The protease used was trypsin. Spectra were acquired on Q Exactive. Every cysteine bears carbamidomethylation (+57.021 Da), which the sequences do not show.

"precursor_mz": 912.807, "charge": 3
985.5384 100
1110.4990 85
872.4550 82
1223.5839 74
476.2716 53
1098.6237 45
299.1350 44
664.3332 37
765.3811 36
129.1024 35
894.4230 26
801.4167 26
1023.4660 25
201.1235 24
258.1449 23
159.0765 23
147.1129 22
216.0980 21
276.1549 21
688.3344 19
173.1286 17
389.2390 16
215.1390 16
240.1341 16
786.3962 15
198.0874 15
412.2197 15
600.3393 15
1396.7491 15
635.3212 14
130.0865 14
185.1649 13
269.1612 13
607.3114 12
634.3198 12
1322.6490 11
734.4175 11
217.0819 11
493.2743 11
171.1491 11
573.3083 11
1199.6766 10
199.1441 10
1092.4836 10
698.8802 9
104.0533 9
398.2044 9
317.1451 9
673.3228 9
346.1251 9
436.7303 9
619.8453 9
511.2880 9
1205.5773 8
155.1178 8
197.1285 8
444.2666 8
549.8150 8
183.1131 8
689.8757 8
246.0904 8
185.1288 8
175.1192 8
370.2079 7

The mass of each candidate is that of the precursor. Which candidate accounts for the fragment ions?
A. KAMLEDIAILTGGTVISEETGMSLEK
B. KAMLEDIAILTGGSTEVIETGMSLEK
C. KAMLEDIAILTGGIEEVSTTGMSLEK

Answer: A
How many b and y ions does each candidate match? 24 for A, 20 for B and 19 for C.

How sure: 0.99
Annotation: imm M = 104.05; y1-H2O = 129.10; y1-NH3 = 130.09; y1 = 147.11; internal TG = 159.08; internal TV-CO = 173.13; b2-NH3 = 183.11; internal IA = 185.13; internal LT-H2O = 197.13; internal TGG-H2O = 198.09; internal TV = 201.12; internal LT = 215.14; internal TGG = 216.10; internal SE = 217.08; y2-H2O = 258.14; y2 = 276.15; internal TGGT = 317.15; internal SEE = 346.13; y3 = 389.24; b8 2+ = 436.73; b4 = 444.27; y4 = 476.27; b9 2+ = 493.27; b10 2+ = 549.82; b5 = 573.31; b11 2+ = 600.34; y5 = 607.31; b12-H2O 2+ = 619.85; y6 = 664.33; b6 = 688.33; b14-H2O 2+ = 698.88; y7 = 765.38; b7 = 801.42; b8 = 872.46; y8 = 894.42; b9 = 985.54; y9 = 1023.47; y10-H2O = 1092.48; b10 = 1098.62; y10 = 1110.50; b11 = 1199.68; y11-H2O = 1205.58; y11 = 1223.58; y12 = 1322.65; b14-H2O = 1396.75